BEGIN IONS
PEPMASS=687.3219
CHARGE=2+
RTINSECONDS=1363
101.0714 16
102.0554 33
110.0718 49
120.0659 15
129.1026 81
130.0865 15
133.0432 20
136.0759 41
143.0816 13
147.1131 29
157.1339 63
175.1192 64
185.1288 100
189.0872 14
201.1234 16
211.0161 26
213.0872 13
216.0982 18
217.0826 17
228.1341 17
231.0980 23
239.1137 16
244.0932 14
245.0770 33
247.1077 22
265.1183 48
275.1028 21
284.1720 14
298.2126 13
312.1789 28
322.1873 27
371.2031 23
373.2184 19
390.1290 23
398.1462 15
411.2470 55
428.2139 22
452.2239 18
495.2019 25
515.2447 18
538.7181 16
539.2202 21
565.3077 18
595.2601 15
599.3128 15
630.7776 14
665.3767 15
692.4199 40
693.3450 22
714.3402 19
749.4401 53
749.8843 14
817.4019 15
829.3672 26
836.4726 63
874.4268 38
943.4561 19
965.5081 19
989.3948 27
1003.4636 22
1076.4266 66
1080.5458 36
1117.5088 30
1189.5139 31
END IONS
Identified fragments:
147.1131	y1 +K
284.1720	y2 +H
371.2031	y3 +S
599.3128	y5 +VE
714.3402	y6 +D
829.3672	y7 +D
989.3948	y8 +C[+57.0215]
495.2019	y8^2
1076.4266	y9 +S
538.7181	y9^2
1189.5139	y10 +L
595.2601	y10^2
630.7776	y11^2 +A
185.1288	b2 +IA
298.2126	b3 +L
129.1026	y1-18
130.0865	y1-17
157.1339	a2
102.0554	Imm-E
110.0718	Imm-H
133.0432	Imm-C(cam)
539.2202	y9^2 isotope
Proposed peptide: IALSC[+57.0215]DDVESHK (confidence 99%)
Modified residues: carbamidomethylation on C5
Elemental formula: C56H92N16O22S
Precursor mass error: -0.0 ppm
Share of listed intensity explained: 40%
Bonds covered: 10 of 11
Observed mass: 1372.629 Da
Residues the ladder does not order: V8-E9

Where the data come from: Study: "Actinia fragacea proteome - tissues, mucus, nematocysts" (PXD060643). Species of origin: Actinia fragacea. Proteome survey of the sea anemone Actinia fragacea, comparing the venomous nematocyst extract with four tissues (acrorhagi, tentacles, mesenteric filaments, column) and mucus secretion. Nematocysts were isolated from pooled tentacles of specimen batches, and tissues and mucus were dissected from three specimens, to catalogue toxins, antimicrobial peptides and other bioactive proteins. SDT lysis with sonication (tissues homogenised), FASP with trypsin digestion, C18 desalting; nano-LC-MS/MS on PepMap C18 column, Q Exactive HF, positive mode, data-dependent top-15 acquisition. Sample details: extract: SDT buffer protein extract, trypsin digest. The protease here was trypsin. Instrument = Q Exactive HF; fragmentation = HCD.